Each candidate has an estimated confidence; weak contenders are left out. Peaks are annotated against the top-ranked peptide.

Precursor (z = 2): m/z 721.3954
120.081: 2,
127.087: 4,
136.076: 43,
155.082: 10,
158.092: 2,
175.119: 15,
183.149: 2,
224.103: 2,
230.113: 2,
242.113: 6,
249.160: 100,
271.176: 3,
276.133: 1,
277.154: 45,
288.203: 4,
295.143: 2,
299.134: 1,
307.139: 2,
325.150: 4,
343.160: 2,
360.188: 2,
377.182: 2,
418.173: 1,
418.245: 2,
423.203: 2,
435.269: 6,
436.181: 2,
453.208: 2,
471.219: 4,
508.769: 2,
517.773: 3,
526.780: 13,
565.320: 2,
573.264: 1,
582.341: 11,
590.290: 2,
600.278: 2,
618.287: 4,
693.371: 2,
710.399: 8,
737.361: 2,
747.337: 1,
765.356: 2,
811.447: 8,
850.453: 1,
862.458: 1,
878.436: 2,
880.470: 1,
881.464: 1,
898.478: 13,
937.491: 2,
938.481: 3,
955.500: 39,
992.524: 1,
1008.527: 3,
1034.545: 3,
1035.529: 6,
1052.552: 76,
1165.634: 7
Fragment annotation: y1+ at 175.119; y2+ at 288.203; y3+ at 435.269; y4+ at 582.341; y5+ at 710.399; y6+ at 811.447; y7+ at 898.478; y8+ at 955.500; y9+ at 1052.552; y9++ at 526.780; y10+ at 1165.634; b2+ at 277.154; y1-NH3+ at 158.092; y2-NH3+ at 271.176; y3-NH3+ at 418.245; y5-NH3+ at 693.371; y7-H2O+ at 880.470; y8-H2O+ at 937.491; y8-NH3+ at 938.481; y9-H2O+ at 1034.545; y9-NH3+ at 1035.529; y9-H2O++ at 517.773; a2+ at 249.160; int(PG-CO) at 127.087; int(PG) at 155.082; int(PGS-H2O) at 224.103; int(TQ) at 230.113; int(PGS) at 242.113; int(QF) at 276.133; int(FF) at 295.143; int(PGST) at 343.160; int(TQF) at 377.182; int(QFF) at 423.203; int(PGSTQ) at 471.219; int(PGSTQF) at 618.287; F immonium at 120.081; Y immonium at 136.076
Likeliest peptide: YLLPGSTQFFLR [99%]
Modified residues: none; Molecular formula: C70H104N16O17; Monoisotopic mass: 1440.7765 Da; Precursor error: -0.2 ppm; Explained intensity: 92%; Cleavages seen: 10 of 11

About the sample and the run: Ions fragmented via HCD. The sample consists of synthetic peptides.